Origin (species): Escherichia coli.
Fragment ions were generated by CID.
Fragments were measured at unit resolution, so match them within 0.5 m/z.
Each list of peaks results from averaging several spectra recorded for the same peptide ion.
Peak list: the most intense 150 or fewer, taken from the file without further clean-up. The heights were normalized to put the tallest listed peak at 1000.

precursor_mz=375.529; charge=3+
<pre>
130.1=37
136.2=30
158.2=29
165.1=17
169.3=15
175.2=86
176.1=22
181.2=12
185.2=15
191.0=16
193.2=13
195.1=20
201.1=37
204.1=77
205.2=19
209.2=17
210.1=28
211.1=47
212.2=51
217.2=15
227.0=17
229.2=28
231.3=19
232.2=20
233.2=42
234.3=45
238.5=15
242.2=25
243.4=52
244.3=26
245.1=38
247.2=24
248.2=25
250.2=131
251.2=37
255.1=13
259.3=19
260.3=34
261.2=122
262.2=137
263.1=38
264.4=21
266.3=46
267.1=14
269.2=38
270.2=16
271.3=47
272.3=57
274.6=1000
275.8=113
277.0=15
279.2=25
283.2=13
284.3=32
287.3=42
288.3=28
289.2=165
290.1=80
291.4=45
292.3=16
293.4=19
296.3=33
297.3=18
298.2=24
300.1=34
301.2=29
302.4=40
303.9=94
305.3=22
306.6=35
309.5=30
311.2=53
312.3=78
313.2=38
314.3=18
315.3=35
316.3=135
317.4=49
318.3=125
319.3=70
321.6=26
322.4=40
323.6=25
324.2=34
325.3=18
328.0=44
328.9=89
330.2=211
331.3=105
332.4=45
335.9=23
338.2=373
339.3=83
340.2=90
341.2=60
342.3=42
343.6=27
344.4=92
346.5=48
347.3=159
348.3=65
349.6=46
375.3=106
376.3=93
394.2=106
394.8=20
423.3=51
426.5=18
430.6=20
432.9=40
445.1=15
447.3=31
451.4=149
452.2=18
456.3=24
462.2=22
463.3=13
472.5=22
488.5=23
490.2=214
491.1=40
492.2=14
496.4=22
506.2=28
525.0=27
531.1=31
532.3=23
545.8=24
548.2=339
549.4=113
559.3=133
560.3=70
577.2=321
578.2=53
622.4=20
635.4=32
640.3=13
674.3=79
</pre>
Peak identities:
y_1 +R 175.2
y_2 +Y 338.2
y_3 +L 451.4
y_4 +P 548.2
y_4++ 274.6
y_5 +S 635.4
y_5++ 318.3
b_2 +NF 262.2
b_4 +DL 490.2
b_5 +S 577.2
b_5++ 289.2
b_6 +P 674.3
b_7++ +L 394.2
b_6-H2O++ 328.9
y_3 isotope 452.2
b_4 isotope 491.1
b_5 isotope 578.2
Possible peptides:
- NFDLSPLYR: secure, 99%
Bond coverage: 6 of 8; Taxon: Escherichia coli; Stretches of unproven order: N1-F2, D3-L4